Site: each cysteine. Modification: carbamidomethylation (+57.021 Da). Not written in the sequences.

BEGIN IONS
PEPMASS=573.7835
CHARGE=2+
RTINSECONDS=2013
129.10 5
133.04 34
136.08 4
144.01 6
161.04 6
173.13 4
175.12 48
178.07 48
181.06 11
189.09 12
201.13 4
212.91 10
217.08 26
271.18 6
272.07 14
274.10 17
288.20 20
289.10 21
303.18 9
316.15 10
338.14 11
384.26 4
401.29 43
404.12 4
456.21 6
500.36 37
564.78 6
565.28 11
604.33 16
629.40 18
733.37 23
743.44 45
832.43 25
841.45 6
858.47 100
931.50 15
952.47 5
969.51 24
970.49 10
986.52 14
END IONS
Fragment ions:
133.04 → a1
175.12 → y1
271.18 → y2-NH3
272.07 → b2-NH3
288.20 → y2
289.10 → b2
384.26 → y3-NH3
401.29 → y3
404.12 → b3
500.36 → y4
564.78 → prec-H2O(2+)
629.40 → y5
743.44 → y6
841.45 → y7-NH3
858.47 → y7
969.51 → y8-NH3
986.52 → y8
Peptide: CQDNEVLLR, probability 99%
Modifications: only the fixed ones
Formula: C46H79N15O17S
Monoisotopic mass: 1145.5499 Da
Matched intensity: 60%
Bonds covered: 8 of 8
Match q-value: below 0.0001
Protein's organism: Brucella abortus
Measured neutral mass: 1145.552 Da
Probably co-isolated: SEVVEGCIVR, 2+, precursor 574.29. Ions: b2 217.08, b3 316.15, y5 604.33, y6 733.37, y8 931.50

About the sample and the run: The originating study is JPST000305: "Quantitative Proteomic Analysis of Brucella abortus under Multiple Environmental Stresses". This one is from Brucella abortus. Conditions of this sample: strain: 104-M; material: cells. Proteolysis was carried out with trypsin. Acquisition was done on Q Exactive.